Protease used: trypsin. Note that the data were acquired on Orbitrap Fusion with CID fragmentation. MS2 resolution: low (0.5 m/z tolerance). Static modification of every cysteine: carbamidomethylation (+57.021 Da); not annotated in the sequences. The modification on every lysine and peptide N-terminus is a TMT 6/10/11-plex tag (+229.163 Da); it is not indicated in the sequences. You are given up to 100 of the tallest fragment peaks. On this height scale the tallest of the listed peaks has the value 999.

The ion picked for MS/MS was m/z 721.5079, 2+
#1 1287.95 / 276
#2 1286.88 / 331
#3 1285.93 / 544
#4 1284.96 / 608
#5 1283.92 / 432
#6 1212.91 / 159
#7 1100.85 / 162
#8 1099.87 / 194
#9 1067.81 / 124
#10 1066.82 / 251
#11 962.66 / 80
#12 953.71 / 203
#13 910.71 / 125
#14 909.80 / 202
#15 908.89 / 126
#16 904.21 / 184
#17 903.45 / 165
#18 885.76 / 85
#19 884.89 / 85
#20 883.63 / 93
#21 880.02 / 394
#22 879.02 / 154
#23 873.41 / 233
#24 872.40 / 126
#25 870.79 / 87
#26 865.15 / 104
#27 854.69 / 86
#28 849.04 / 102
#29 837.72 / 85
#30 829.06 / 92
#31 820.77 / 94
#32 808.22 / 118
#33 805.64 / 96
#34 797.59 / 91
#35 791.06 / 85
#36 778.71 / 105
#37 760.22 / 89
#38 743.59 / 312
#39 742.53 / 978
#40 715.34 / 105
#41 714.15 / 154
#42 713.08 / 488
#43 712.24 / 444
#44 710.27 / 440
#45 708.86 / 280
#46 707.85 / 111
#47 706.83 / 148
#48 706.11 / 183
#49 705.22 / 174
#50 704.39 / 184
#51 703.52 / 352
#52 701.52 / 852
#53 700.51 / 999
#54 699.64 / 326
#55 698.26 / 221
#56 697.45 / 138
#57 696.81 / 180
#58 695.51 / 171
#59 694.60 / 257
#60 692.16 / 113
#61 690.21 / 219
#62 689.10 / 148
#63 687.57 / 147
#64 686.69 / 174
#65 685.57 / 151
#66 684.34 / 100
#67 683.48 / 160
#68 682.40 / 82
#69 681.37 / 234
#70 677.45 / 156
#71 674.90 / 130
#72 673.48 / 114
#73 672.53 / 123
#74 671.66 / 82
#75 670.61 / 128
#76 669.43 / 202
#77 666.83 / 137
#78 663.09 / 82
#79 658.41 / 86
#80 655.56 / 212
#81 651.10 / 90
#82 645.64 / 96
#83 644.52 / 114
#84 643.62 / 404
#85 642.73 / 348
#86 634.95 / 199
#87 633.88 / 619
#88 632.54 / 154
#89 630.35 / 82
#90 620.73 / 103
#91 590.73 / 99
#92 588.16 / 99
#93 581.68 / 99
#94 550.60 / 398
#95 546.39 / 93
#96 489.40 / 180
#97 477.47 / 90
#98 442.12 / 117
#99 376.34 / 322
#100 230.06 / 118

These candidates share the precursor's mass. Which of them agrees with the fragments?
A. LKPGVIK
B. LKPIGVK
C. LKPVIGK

A; LKPGVIK. Matches (b and y ions) = 13 for A, 9 for B and 9 for C.

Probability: 0.95
Identified fragments: [(376.34, "y_1"), (489.40, "y_2"), (550.60, "y_6 2+"), (672.53, "a_2"), (683.48, "b_2-NH3"), (700.51, "b_2"), (712.24, "p-H2O 2+"), (742.53, "y_5"), (743.59, "y_5 13C"), (797.59, "b_3"), (854.69, "b_4"), (953.71, "b_5"), (1066.82, "b_6"), (1067.81, "b_6 13C"), (1099.87, "y_6"), (1100.85, "y_6 13C")]